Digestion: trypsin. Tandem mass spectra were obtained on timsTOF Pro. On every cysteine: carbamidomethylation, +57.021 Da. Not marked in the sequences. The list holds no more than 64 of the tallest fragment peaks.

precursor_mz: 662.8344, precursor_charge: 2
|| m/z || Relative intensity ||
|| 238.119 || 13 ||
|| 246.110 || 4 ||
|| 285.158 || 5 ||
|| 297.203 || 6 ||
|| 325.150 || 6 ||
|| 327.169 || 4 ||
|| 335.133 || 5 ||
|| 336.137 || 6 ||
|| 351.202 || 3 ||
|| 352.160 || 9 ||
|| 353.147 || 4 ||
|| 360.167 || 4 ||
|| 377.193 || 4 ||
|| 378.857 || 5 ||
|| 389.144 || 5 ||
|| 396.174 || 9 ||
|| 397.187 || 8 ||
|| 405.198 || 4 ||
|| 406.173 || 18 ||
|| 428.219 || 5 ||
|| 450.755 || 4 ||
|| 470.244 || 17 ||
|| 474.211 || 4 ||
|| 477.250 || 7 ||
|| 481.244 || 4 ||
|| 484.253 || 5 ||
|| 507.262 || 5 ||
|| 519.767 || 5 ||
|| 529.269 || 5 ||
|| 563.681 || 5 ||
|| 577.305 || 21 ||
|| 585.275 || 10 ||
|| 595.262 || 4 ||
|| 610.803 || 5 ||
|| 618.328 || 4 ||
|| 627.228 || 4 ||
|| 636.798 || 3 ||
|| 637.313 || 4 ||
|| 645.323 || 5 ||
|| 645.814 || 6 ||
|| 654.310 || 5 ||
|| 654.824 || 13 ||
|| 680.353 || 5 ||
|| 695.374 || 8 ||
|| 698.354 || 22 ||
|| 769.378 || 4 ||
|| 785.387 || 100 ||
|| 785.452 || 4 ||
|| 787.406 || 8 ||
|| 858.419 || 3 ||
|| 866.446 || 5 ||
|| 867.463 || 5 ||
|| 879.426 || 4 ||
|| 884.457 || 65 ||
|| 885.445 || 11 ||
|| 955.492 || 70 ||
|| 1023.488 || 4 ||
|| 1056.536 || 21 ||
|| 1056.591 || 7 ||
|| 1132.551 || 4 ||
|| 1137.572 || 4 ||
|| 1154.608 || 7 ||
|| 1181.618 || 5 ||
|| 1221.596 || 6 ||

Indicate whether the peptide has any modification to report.
None to report.

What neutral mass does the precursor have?
Subtract 1.00728 from the m/z and multiply the result by 2: 1323.654 Da.

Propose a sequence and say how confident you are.
* NGPTAVSIDASHR (confidence 0.99)

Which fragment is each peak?
m/z 470.244: y4
m/z 585.275: y5
m/z 698.354: y6
m/z 785.387: y7
m/z 884.457: y8
m/z 955.492: y9
m/z 1056.536: y10
m/z 577.305: y11 2+
m/z 680.353: y6-H2O
m/z 866.446: y8-H2O
m/z 519.767: y10-H2O 2+
m/z 352.160: b4-H2O
m/z 353.147: b4-NH3
m/z 1132.551: b12-H2O
m/z 654.310: precursor-NH3 2+

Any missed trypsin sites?
Missed sites: 0.